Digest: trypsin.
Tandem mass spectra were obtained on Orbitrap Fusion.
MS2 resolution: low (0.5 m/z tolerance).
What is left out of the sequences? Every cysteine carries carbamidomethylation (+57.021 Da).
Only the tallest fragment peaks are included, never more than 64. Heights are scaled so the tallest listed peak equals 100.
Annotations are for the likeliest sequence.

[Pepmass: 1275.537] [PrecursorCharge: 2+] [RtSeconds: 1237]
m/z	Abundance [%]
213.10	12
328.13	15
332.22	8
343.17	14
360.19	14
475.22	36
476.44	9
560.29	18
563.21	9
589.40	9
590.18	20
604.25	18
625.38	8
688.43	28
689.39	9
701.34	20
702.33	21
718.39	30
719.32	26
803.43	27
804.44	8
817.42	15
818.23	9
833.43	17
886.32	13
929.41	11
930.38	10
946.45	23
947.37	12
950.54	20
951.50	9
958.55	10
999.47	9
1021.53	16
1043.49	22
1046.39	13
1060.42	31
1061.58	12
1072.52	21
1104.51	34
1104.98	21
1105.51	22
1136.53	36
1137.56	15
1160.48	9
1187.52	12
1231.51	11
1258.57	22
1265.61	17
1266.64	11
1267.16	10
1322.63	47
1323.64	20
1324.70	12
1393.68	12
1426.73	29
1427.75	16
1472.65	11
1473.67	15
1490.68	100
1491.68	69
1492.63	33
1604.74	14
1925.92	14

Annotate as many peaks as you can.
1490.68: y14+, 1491.68: y14+ 13C, 1322.63: y12+, 1136.53: y10+, 1104.51: y20++, 1060.42: b9+, 688.43: y6+, 803.43: y7+, 946.45: b8+, 1043.49: b9-NH3+, 702.33: b6+, 950.54: y8+, 1323.64: y12+ 13C, 560.29: y5+, 1265.61: y11+, 1021.53: y9+, 1473.67: y14-NH3+, 817.42: b7+, 1137.56: y10+ 13C, 343.17: b3+, 1604.74: y15+, 1061.58: b9+ 13C, 1393.68: y13+, 947.37: b8+ 13C, 929.41: b8-NH3+, 1472.65: y14-H2O+, 951.50: y8+ 13C, 689.39: y6+ 13C, 818.23: b7+ 13C, 804.44: y7+ 13C

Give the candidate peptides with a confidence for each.
INDPDFDENPAGEDAM(+15.99)DQDNALK (confident, 99%)